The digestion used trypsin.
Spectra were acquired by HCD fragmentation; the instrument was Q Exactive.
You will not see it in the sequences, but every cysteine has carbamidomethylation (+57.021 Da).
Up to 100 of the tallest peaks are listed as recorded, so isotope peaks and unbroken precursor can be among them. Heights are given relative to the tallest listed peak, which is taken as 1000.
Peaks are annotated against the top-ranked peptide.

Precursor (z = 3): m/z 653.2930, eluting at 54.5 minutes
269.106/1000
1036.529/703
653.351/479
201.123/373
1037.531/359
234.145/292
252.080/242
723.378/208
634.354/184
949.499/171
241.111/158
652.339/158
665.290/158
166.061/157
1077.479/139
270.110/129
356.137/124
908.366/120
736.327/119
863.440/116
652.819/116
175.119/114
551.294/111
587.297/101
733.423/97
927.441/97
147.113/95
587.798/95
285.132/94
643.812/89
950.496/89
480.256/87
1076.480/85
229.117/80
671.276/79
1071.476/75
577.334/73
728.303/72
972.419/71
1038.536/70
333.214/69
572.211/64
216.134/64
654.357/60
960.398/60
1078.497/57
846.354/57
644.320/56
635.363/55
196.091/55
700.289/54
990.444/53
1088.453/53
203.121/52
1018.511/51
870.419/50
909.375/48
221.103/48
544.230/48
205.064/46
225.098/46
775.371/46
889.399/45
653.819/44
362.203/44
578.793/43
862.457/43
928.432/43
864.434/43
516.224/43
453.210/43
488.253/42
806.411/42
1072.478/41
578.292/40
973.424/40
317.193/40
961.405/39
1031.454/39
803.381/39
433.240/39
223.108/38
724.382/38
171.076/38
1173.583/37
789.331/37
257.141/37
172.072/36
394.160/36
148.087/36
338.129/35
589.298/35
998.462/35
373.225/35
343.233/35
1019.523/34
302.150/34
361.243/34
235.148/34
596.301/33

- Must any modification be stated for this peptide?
  Yes, record oxidation on M12.

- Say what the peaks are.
  175.119 (y1), 257.141 (a2), 285.132 (b2), 317.193 (y3), 480.256 (y4), 516.224 (b10^2+), 544.230 (b4), 551.294 (y5), 700.289 (b6-H2O), 723.378 (y7), 724.382 (y7 13C), 789.331 (b7), 806.411 (y8-CH4SO), 846.354 (b8), 863.440 (y9-CH4SO), 870.419 (y8), 927.441 (y9), 960.398 (b9), 961.405 (b9 13C), 998.462 (y10), 1031.454 (b10), 1088.453 (b11)

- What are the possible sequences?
  HFVCSSAGNAGM[Oxidation]ATAYAAR
Assignment confidence: 0.99
Runners-up: n/a
Probable co-eluting peptide: MHSSEVGPFVSK (2+), giving 147.113 (y1), 234.145 (y2), 269.106 (b2), 333.214 (y3), 356.137 (b3), 572.211 (b5), 577.334 (y5), 634.354 (y6), 671.276 (b6), 728.303 (b7), 733.423 (y7), 949.499 (y9), 972.419 (b9), 1036.529 (y10), 1173.583 (y11)